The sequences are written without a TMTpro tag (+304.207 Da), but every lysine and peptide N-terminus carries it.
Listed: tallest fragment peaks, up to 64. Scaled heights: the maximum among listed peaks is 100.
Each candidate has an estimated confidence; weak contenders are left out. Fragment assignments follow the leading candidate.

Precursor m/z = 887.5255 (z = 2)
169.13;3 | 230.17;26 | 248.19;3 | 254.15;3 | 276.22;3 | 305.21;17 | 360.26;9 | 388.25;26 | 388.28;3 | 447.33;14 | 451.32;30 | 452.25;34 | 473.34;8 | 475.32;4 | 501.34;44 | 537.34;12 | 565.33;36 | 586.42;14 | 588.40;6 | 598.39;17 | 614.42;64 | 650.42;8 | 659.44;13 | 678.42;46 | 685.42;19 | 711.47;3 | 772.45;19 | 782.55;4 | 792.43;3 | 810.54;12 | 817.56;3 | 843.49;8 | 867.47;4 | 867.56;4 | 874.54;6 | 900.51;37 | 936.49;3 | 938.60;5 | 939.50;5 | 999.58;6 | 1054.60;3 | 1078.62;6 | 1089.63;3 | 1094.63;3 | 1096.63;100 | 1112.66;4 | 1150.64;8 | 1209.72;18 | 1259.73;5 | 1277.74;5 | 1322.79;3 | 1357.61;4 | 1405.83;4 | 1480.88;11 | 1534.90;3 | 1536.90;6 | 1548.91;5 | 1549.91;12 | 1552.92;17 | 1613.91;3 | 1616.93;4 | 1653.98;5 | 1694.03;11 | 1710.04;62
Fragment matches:
y8 1096.63
b3-64 614.42
b3 678.42
b2-64 501.34
y6 900.51
b2 565.33
b1 452.25
y1 451.32
y3 685.42
y4 772.45
y9 1209.72
y2 598.39
cleaved tag 305.21
a2 537.34
b5-64 810.54
a3 650.42
y5 843.49
y7 999.58
b5 874.54
y8-18 1078.62
b7-64 938.60
b10-64 1259.73
b6-64 867.56
b9-64 1112.66
int PVG 254.15
b8 1089.63
b4-64 711.47
y10 1322.79
Interpretation: M[+15.9949]ILPVGASSFK
Estimated confidence: 0.99
PTMs: oxidation on M1 | Formula: C69[13C]14H138N14[15N]4O21S | Calculated monoisotopic mass: 1773.0356 Da | Explained intensity: 64% | From protein: Beta-enolase (Eno3, P21550) | Residues: 169-179 | Taxon: Mus musculus | Observed mass: 1773.036 Da

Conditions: The biological material was derived from Mus musculus. Recorded for this sample: strain: C57BL/6J; genotype: wild type; mixed in run: ages 6, 15, 24 and 30 months. For digestion, trypsin was used. Spectrometer: Orbitrap Fusion Lumos.